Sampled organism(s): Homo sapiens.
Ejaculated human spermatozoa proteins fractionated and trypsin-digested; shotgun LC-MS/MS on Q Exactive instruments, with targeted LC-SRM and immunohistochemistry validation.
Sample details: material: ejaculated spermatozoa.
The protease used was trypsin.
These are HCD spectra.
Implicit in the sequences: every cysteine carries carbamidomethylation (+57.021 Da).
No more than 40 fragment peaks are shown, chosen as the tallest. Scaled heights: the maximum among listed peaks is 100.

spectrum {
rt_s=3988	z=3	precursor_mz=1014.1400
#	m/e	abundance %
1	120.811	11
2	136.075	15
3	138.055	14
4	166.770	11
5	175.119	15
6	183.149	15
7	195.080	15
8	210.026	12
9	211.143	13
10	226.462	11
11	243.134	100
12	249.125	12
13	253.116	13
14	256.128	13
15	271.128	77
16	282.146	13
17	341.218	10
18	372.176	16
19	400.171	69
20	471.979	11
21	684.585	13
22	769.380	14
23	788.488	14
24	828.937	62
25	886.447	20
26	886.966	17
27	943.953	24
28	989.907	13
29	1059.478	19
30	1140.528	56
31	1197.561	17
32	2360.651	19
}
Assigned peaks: y1+ +R at 175.119; y14++ at 828.937; y15++ +D at 886.447; y16++ +D at 943.953; y19++ +YDD at 1140.528; b2+ +(ac)-DL at 271.128; b3+ +E at 400.171; b2-H2O+ at 253.116; a2+ at 243.134; a3+ at 372.176; int FT at 249.125; immonium Y at 136.075
Matches:
  (ac)-DLEFTIYDDDDVSPFLEGLEERPQR (prob. 90%)
Error: -0.1 ppm | Bond coverage: 7 of 24 | Species: Homo sapiens | Neutral mass: 3039.398 Da | Order not shown by the fragments: D1-L2, F4-I6, Y7-D9, V12-Q24